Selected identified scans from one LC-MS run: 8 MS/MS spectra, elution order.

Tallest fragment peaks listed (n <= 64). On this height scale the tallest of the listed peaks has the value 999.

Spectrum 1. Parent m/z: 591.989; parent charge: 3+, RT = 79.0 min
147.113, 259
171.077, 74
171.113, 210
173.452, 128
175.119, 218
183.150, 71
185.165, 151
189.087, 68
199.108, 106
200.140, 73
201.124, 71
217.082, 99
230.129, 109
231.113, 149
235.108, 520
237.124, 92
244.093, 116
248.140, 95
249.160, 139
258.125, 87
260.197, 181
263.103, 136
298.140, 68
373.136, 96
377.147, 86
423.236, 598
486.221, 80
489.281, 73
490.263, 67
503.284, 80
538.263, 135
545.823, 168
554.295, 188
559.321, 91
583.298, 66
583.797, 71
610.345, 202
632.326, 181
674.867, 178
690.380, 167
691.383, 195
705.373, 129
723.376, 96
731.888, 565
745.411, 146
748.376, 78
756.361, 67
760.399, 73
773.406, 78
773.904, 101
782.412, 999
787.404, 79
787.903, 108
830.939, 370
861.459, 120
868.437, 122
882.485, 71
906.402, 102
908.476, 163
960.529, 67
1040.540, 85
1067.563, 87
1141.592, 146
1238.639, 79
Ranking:
#1 IPTNEELVIARDTFR	0.99
Modified residues: none; Molecular formula: C78H128N22O25; Share of listed intensity explained: 51%; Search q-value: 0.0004; Taxon: Fusobacterium nucleatum
Annotation:
147.113, 259 <?>
171.077, 74 <?>
171.113, 210 <int(PT-CO)>
173.452, 128 <?>
175.119, 218 <y1>
183.150, 71 <a2>
185.165, 151 <?>
189.087, 68 <int(DT-CO)>
199.108, 106 <int(PT)>
200.140, 73 <?>
201.124, 71 <?>
217.082, 99 <int(DT)>
230.129, 109 <?>
231.113, 149 <?>
235.108, 520 <?>
237.124, 92 <?>
244.093, 116 <int(NE)>
248.140, 95 <?>
249.160, 139 <?>
258.125, 87 <?>
260.197, 181 <?>
263.103, 136 <?>
298.140, 68 <?>
373.136, 96 <int(NEE)>
377.147, 86 <?>
423.236, 598 <y3>
486.221, 80 <int(NEEL)>
489.281, 73 <y8++>
490.263, 67 <?>
503.284, 80 <?>
538.263, 135 <y4>
545.823, 168 <y9++>
554.295, 188 <y14+++>
559.321, 91 <?>
583.298, 66 <?>
583.797, 71 <?>
610.345, 202 <y10++>
632.326, 181 <?>
674.867, 178 <y11++>
690.380, 167 <?>
691.383, 195 <?>
705.373, 129 <?>
723.376, 96 <y12-NH3++>
731.888, 565 <y12++>
745.411, 146 <?>
748.376, 78 <y6-NH3>
756.361, 67 <?>
760.399, 73 <?>
773.406, 78 <y13-H2O++>
773.904, 101 <y13-NH3++>
782.412, 999 <y13++>
787.404, 79 <?>
787.903, 108 <?>
830.939, 370 <y14++>
861.459, 120 <y7-NH3>
868.437, 122 <?>
882.485, 71 <?>
906.402, 102 <?>
908.476, 163 <?>
960.529, 67 <y8-NH3>
1040.540, 85 <?>
1067.563, 87 <?>
1141.592, 146 <?>
1238.639, 79 <?>
Probably co-isolated: QFYLENEIK (2+), giving y1 147.113, y2 260.197, y4 503.284, y5 632.326, y6 745.411, y7 908.476

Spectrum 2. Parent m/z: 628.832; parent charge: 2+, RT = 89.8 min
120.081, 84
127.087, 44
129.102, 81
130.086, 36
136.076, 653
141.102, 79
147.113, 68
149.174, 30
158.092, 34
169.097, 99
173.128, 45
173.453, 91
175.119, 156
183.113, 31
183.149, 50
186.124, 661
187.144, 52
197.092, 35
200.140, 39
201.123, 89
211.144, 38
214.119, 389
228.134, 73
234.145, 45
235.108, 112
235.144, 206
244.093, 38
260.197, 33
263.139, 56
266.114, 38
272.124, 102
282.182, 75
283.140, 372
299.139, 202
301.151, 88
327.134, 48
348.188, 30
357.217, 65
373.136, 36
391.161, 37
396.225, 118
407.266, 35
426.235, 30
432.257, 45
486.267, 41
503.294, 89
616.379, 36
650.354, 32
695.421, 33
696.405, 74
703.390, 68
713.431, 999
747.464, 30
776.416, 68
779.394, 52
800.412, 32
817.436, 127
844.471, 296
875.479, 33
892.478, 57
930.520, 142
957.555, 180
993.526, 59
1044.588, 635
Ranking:
#1 YYLNGNLLMR	0.90
Modified residues: none; Molecular formula: C57H89N15O15S; Share of listed intensity explained: 19%; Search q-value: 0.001; Taxon: Fusobacterium nucleatum
Annotation:
120.081, 84 <?>
127.087, 44 <?>
129.102, 81 <?>
130.086, 36 <?>
136.076, 653 <Y immonium>
141.102, 79 <?>
147.113, 68 <?>
149.174, 30 <?>
158.092, 34 <y1-NH3>
169.097, 99 <?>
173.128, 45 <?>
173.453, 91 <?>
175.119, 156 <y1>
183.113, 31 <?>
183.149, 50 <?>
186.124, 661 <?>
187.144, 52 <?>
197.092, 35 <?>
200.140, 39 <?>
201.123, 89 <?>
211.144, 38 <?>
214.119, 389 <?>
228.134, 73 <?>
234.145, 45 <?>
235.108, 112 <?>
235.144, 206 <?>
244.093, 38 <?>
260.197, 33 <?>
263.139, 56 <?>
266.114, 38 <?>
272.124, 102 <?>
282.182, 75 <?>
283.140, 372 <?>
299.139, 202 <a2>
301.151, 88 <?>
327.134, 48 <b2>
348.188, 30 <?>
357.217, 65 <?>
373.136, 36 <?>
391.161, 37 <?>
396.225, 118 <?>
407.266, 35 <?>
426.235, 30 <?>
432.257, 45 <?>
486.267, 41 <?>
503.294, 89 <?>
616.379, 36 <?>
650.354, 32 <?>
695.421, 33 <?>
696.405, 74 <?>
703.390, 68 <y6>
713.431, 999 <?>
747.464, 30 <?>
776.416, 68 <?>
779.394, 52 <?>
800.412, 32 <y7-NH3>
817.436, 127 <y7>
844.471, 296 <?>
875.479, 33 <?>
892.478, 57 <?>
930.520, 142 <y8>
957.555, 180 <?>
993.526, 59 <?>
1044.588, 635 <?>
Probably co-isolated: NVSLMPIAGSIR (2+), giving b2 214.119, b3 301.151, y4 432.257, y5 503.294, y6 616.379, y7 713.431, y8 844.471, y9 957.555, y10 1044.588

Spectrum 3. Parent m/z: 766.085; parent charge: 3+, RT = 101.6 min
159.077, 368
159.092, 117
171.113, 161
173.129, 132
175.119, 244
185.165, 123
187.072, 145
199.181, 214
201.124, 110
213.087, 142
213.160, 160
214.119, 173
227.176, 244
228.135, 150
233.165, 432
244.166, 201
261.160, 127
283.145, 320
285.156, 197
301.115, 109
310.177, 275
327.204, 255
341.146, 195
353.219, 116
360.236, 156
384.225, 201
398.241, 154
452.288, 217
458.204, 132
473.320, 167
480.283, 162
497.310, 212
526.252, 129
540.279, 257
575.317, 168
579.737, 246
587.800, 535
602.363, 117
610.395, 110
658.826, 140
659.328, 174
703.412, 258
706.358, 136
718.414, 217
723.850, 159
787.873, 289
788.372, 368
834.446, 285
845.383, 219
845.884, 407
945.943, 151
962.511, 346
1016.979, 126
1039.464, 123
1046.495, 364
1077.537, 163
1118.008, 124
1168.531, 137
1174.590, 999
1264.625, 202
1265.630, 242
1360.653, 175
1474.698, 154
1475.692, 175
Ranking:
#1 LGLNVLLVNGEPDQMTEIGRK	0.99
Modified residues: none; Molecular formula: C99H170N28O32S; Share of listed intensity explained: 38%; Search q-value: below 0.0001; Taxon: Fusobacterium nucleatum
Annotation:
159.077, 368 <?>
159.092, 117 <?>
171.113, 161 <b2>
173.129, 132 <?>
175.119, 244 <?>
185.165, 123 <?>
187.072, 145 <?>
199.181, 214 <?>
201.124, 110 <?>
213.087, 142 <?>
213.160, 160 <?>
214.119, 173 <?>
227.176, 244 <?>
228.135, 150 <?>
233.165, 432 <?>
244.166, 201 <?>
261.160, 127 <?>
283.145, 320 <?>
285.156, 197 <int(GLN)>
301.115, 109 <int(NGE)>
310.177, 275 <?>
327.204, 255 <int(LNV)>
341.146, 195 <int(PDQ)>
353.219, 116 <?>
360.236, 156 <y3>
384.225, 201 <int(GLNV)>
398.241, 154 <b4>
452.288, 217 <?>
458.204, 132 <?>
473.320, 167 <y4>
480.283, 162 <b5-NH3>
497.310, 212 <b5>
526.252, 129 <?>
540.279, 257 <?>
575.317, 168 <?>
579.737, 246 <?>
587.800, 535 <y10++>
602.363, 117 <y5>
610.395, 110 <b6>
658.826, 140 <?>
659.328, 174 <?>
703.412, 258 <y6>
706.358, 136 <?>
718.414, 217 <?>
723.850, 159 <?>
787.873, 289 <?>
788.372, 368 <?>
834.446, 285 <y7>
845.383, 219 <?>
845.884, 407 <?>
945.943, 151 <?>
962.511, 346 <y8>
1016.979, 126 <?>
1039.464, 123 <?>
1046.495, 364 <?>
1077.537, 163 <y9>
1118.008, 124 <?>
1168.531, 137 <?>
1174.590, 999 <y10>
1264.625, 202 <?>
1265.630, 242 <?>
1360.653, 175 <y12>
1474.698, 154 <y13>
1475.692, 175 <y13 M+1>

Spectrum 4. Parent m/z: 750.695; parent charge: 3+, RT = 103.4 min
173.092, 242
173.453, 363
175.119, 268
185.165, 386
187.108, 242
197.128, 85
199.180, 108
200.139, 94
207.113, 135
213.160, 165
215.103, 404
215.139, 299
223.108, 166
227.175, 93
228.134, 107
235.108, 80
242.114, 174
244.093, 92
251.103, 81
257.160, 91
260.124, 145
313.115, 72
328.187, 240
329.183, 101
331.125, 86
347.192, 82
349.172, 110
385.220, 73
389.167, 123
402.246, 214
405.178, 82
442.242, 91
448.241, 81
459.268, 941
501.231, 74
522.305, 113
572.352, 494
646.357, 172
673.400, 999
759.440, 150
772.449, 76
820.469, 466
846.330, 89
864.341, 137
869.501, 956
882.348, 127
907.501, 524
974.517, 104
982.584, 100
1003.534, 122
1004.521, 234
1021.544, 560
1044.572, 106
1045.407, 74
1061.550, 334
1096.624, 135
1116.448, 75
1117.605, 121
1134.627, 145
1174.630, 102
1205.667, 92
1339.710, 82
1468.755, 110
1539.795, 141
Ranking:
#1 TASYNDTEYALNSFTLGGGIR	0.99
Modified residues: none; Molecular formula: C98H148N26O35; Share of listed intensity explained: 59%; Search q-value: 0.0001; Taxon: Fusobacterium nucleatum
Annotation:
173.092, 242 <b2>
173.453, 363 <?>
175.119, 268 <y1>
185.165, 386 <?>
187.108, 242 <?>
197.128, 85 <int(TL-H2O)>
199.180, 108 <?>
200.139, 94 <int(LN-CO)>
207.113, 135 <int(YA-CO)>
213.160, 165 <?>
215.103, 404 <?>
215.139, 299 <int(TL)>
223.108, 166 <int(SY-CO)>
227.175, 93 <?>
228.134, 107 <int(LN)>
235.108, 80 <int(YA)>
242.114, 174 <b3-H2O>
244.093, 92 <?>
251.103, 81 <int(SY)>
257.160, 91 <?>
260.124, 145 <b3>
313.115, 72 <int(NDT-H2O)>
328.187, 240 <?>
329.183, 101 <int(TLGG)>
331.125, 86 <int(NDT)>
347.192, 82 <?>
349.172, 110 <?>
385.220, 73 <y4-NH3>
389.167, 123 <?>
402.246, 214 <y4>
405.178, 82 <b4-H2O>
442.242, 91 <y5-NH3>
448.241, 81 <?>
459.268, 941 <y5>
501.231, 74 <?>
522.305, 113 <?>
572.352, 494 <y6>
646.357, 172 <?>
673.400, 999 <y7>
759.440, 150 <?>
772.449, 76 <?>
820.469, 466 <y8>
846.330, 89 <?>
864.341, 137 <b8-H2O>
869.501, 956 <?>
882.348, 127 <b8>
907.501, 524 <y9>
974.517, 104 <?>
982.584, 100 <?>
1003.534, 122 <y10-H2O>
1004.521, 234 <y10-NH3>
1021.544, 560 <y10>
1044.572, 106 <?>
1045.407, 74 <b9>
1061.550, 334 <?>
1096.624, 135 <?>
1116.448, 75 <b10>
1117.605, 121 <y11-NH3>
1134.627, 145 <y11>
1174.630, 102 <?>
1205.667, 92 <y12>
1339.710, 82 <?>
1468.755, 110 <?>
1539.795, 141 <?>
Probably co-isolated: ELSQDAVLWIEAK (2+), giving y3 347.192, y5 646.357, y6 759.440, y9 1044.572

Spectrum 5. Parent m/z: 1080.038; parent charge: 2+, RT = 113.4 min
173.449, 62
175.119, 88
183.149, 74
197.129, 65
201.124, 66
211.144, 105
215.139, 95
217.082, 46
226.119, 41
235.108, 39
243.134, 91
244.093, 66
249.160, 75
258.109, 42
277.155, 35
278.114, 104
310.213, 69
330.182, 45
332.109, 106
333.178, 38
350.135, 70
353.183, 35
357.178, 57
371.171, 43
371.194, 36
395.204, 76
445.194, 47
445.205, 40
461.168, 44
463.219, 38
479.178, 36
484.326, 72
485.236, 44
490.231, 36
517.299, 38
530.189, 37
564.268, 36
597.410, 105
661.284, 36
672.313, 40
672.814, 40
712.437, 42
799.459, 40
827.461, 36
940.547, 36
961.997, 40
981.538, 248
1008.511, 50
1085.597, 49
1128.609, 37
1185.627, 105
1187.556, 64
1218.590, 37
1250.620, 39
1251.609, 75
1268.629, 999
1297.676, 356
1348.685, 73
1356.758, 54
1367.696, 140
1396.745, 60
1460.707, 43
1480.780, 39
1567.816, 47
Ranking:
#1 LSEDFSLVPYGSLNLEYGR	0.99
Modified residues: none; Molecular formula: C98H147N23O32; Share of listed intensity explained: 41%; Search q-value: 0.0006; Taxon: Fusobacterium nucleatum
Annotation:
173.449, 62 <?>
175.119, 88 <y1>
183.149, 74 <?>
197.129, 65 <?>
201.124, 66 <b2>
211.144, 105 <?>
215.139, 95 <?>
217.082, 46 <?>
226.119, 41 <?>
235.108, 39 <?>
243.134, 91 <?>
244.093, 66 <?>
249.160, 75 <?>
258.109, 42 <?>
277.155, 35 <?>
278.114, 104 <?>
310.213, 69 <int(LVP)>
330.182, 45 <?>
332.109, 106 <int(SED)>
333.178, 38 <?>
350.135, 70 <int(DFS)>
353.183, 35 <?>
357.178, 57 <int(NLE)>
371.171, 43 <?>
371.194, 36 <?>
395.204, 76 <y3>
445.194, 47 <b4>
445.205, 40 <?>
461.168, 44 <?>
463.219, 38 <int(DFSL)>
479.178, 36 <int(SEDF)>
484.326, 72 <?>
485.236, 44 <?>
490.231, 36 <?>
517.299, 38 <?>
530.189, 37 <?>
564.268, 36 <?>
597.410, 105 <?>
661.284, 36 <b6-H2O>
672.313, 40 <?>
672.814, 40 <?>
712.437, 42 <?>
799.459, 40 <?>
827.461, 36 <?>
940.547, 36 <?>
961.997, 40 <?>
981.538, 248 <?>
1008.511, 50 <y9>
1085.597, 49 <?>
1128.609, 37 <?>
1185.627, 105 <?>
1187.556, 64 <?>
1218.590, 37 <?>
1250.620, 39 <y11-H2O>
1251.609, 75 <y11-NH3>
1268.629, 999 <y11>
1297.676, 356 <?>
1348.685, 73 <?>
1356.758, 54 <?>
1367.696, 140 <y12>
1396.745, 60 <?>
1460.707, 43 <?>
1480.780, 39 <y13>
1567.816, 47 <y14>
Probably co-isolated: VLREDTILVSVMHANNEVGSFQPIEEIAK (3+), giving y7 799.459, b7 827.461, b8 940.547, b12 1356.758

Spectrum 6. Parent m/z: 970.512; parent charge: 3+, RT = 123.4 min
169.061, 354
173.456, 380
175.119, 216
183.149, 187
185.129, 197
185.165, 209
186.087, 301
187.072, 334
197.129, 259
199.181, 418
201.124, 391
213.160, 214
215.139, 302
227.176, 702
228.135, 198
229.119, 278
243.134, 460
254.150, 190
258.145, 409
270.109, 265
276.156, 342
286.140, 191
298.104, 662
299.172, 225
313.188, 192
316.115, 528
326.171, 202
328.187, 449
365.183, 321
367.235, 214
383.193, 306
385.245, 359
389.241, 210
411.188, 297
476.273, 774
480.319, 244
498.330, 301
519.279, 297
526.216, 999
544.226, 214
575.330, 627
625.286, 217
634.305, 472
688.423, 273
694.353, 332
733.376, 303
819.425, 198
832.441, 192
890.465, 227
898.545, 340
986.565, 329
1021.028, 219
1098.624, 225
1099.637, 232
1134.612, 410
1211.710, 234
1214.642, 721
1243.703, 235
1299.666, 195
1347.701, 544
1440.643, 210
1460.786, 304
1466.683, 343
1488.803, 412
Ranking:
#1 EGELDVIIIDSQHITDSNLEIVSIEK	0.90
Modified residues: none; Molecular formula: C126H209N31O47; Share of listed intensity explained: 33%; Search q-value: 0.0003; Taxon: Fusobacterium nucleatum
Annotation:
169.061, 354 <b2-H2O>
173.456, 380 <?>
175.119, 216 <?>
183.149, 187 <?>
185.129, 197 <?>
185.165, 209 <?>
186.087, 301 <?>
187.072, 334 <b2>
197.129, 259 <?>
199.181, 418 <?>
201.124, 391 <?>
213.160, 214 <?>
215.139, 302 <?>
227.176, 702 <?>
228.135, 198 <?>
229.119, 278 <?>
243.134, 460 <?>
254.150, 190 <?>
258.145, 409 <y2-H2O>
270.109, 265 <?>
276.156, 342 <y2>
286.140, 191 <?>
298.104, 662 <b3-H2O>
299.172, 225 <?>
313.188, 192 <?>
316.115, 528 <b3>
326.171, 202 <?>
328.187, 449 <int(LDV)>
365.183, 321 <?>
367.235, 214 <?>
383.193, 306 <?>
385.245, 359 <?>
389.241, 210 <y3>
411.188, 297 <b4-H2O>
476.273, 774 <y4>
480.319, 244 <?>
498.330, 301 <?>
519.279, 297 <?>
526.216, 999 <b5-H2O>
544.226, 214 <b5>
575.330, 627 <?>
625.286, 217 <b6-H2O>
634.305, 472 <?>
688.423, 273 <y6>
694.353, 332 <?>
733.376, 303 <?>
819.425, 198 <?>
832.441, 192 <?>
890.465, 227 <?>
898.545, 340 <?>
986.565, 329 <?>
1021.028, 219 <y18++>
1098.624, 225 <?>
1099.637, 232 <?>
1134.612, 410 <?>
1211.710, 234 <?>
1214.642, 721 <?>
1243.703, 235 <?>
1299.666, 195 <?>
1347.701, 544 <y12>
1440.643, 210 <?>
1460.786, 304 <y13>
1466.683, 343 <?>
1488.803, 412 <?>

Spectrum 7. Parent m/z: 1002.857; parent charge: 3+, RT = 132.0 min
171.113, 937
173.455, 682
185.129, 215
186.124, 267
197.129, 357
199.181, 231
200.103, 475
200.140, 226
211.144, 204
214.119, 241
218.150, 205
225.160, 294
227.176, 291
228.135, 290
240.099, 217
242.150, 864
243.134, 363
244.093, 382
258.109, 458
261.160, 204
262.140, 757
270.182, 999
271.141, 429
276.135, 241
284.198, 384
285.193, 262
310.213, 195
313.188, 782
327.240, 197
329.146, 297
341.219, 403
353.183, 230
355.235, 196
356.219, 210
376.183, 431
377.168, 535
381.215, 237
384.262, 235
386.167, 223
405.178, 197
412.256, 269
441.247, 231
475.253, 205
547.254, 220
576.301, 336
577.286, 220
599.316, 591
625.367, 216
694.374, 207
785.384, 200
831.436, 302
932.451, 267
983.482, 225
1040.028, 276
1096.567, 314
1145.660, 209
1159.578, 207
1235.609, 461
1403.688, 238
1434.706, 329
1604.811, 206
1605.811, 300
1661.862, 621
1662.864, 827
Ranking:
#1 GLVAAEQFILESVQQVYRDQGVTVNDK	0.90
Modified residues: none; Molecular formula: C132H212N36O44; Share of listed intensity explained: 20%; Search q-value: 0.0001; Taxon: Fusobacterium nucleatum
Annotation:
171.113, 937 <b2>
173.455, 682 <?>
185.129, 215 <?>
186.124, 267 <?>
197.129, 357 <?>
199.181, 231 <?>
200.103, 475 <?>
200.140, 226 <?>
211.144, 204 <?>
214.119, 241 <?>
218.150, 205 <?>
225.160, 294 <?>
227.176, 291 <?>
228.135, 290 <?>
240.099, 217 <?>
242.150, 864 <?>
243.134, 363 <?>
244.093, 382 <?>
258.109, 458 <?>
261.160, 204 <?>
262.140, 757 <y2>
270.182, 999 <b3>
271.141, 429 <?>
276.135, 241 <?>
284.198, 384 <?>
285.193, 262 <?>
310.213, 195 <?>
313.188, 782 <?>
327.240, 197 <?>
329.146, 297 <?>
341.219, 403 <b4>
353.183, 230 <?>
355.235, 196 <?>
356.219, 210 <?>
376.183, 431 <y3>
377.168, 535 <?>
381.215, 237 <?>
384.262, 235 <a5>
386.167, 223 <?>
405.178, 197 <?>
412.256, 269 <b5>
441.247, 231 <?>
475.253, 205 <y4>
547.254, 220 <?>
576.301, 336 <y5>
577.286, 220 <?>
599.316, 591 <?>
625.367, 216 <?>
694.374, 207 <?>
785.384, 200 <?>
831.436, 302 <?>
932.451, 267 <?>
983.482, 225 <?>
1040.028, 276 <?>
1096.567, 314 <?>
1145.660, 209 <?>
1159.578, 207 <?>
1235.609, 461 <?>
1403.688, 238 <?>
1434.706, 329 <?>
1604.811, 206 <?>
1605.811, 300 <?>
1661.862, 621 <?>
1662.864, 827 <?>

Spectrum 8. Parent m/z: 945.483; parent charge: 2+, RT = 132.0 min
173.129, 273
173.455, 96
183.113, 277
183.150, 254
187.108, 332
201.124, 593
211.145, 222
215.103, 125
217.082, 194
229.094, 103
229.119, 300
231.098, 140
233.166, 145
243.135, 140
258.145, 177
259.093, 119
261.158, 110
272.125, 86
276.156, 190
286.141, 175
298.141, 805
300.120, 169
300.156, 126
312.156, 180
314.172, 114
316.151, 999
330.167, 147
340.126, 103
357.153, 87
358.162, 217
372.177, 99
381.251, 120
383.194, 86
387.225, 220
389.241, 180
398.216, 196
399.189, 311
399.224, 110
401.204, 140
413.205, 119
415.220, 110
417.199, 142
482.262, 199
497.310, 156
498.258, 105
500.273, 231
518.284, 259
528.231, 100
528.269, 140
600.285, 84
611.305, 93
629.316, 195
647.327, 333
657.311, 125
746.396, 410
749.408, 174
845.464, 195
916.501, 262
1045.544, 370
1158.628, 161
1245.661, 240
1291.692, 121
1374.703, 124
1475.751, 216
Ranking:
#1 VTDVTESIEAVVEEIEK	0.99
Modified residues: none; Molecular formula: C81H136N18O33; Share of listed intensity explained: 73%; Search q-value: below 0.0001; Taxon: Fusobacterium nucleatum
Annotation:
173.129, 273 <a2>
173.455, 96 <?>
183.113, 277 <b2-H2O>
183.150, 254 <?>
187.108, 332 <int(DV-CO)>
201.124, 593 <b2>
211.145, 222 <?>
215.103, 125 <int(DV)>
217.082, 194 <int(TD)>
229.094, 103 <?>
229.119, 300 <int(VE)>
231.098, 140 <int(TE)>
233.166, 145 <?>
243.135, 140 <int(IE)>
258.145, 177 <y2-H2O>
259.093, 119 <int(EE)>
261.158, 110 <?>
272.125, 86 <?>
276.156, 190 <y2>
286.141, 175 <?>
298.141, 805 <b3-H2O>
300.120, 169 <?>
300.156, 126 <int(EAV)>
312.156, 180 <int(VTE-H2O)>
314.172, 114 <int(IEA)>
316.151, 999 <b3>
330.167, 147 <int(VTE)>
340.126, 103 <?>
357.153, 87 <?>
358.162, 217 <int(VEE)>
372.177, 99 <int(EEI)>
381.251, 120 <?>
383.194, 86 <?>
387.225, 220 <a4>
389.241, 180 <y3>
398.216, 196 <?>
399.189, 311 <?>
399.224, 110 <int(EAVV)>
401.204, 140 <int(SIEA)>
413.205, 119 <?>
415.220, 110 <b4>
417.199, 142 <int(TDVT)>
482.262, 199 <?>
497.310, 156 <?>
498.258, 105 <b5-H2O>
500.273, 231 <y4-H2O>
518.284, 259 <y4>
528.231, 100 <?>
528.269, 140 <?>
600.285, 84 <?>
611.305, 93 <?>
629.316, 195 <y5-H2O>
647.327, 333 <y5>
657.311, 125 <?>
746.396, 410 <y6>
749.408, 174 <?>
845.464, 195 <y7>
916.501, 262 <y8>
1045.544, 370 <y9>
1158.628, 161 <y10>
1245.661, 240 <y11>
1291.692, 121 <?>
1374.703, 124 <y12>
1475.751, 216 <y13>

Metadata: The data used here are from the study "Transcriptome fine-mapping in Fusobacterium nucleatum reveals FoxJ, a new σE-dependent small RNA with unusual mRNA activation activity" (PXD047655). The sample under study is from Fusobacterium nucleatum subsp. nucleatum ATCC 23726. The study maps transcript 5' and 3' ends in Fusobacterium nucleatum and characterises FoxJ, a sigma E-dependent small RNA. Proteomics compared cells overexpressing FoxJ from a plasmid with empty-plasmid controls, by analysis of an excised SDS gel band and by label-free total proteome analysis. Cleaved with trypsin. Note that the data were acquired on Orbitrap Fusion with HCD fragmentation.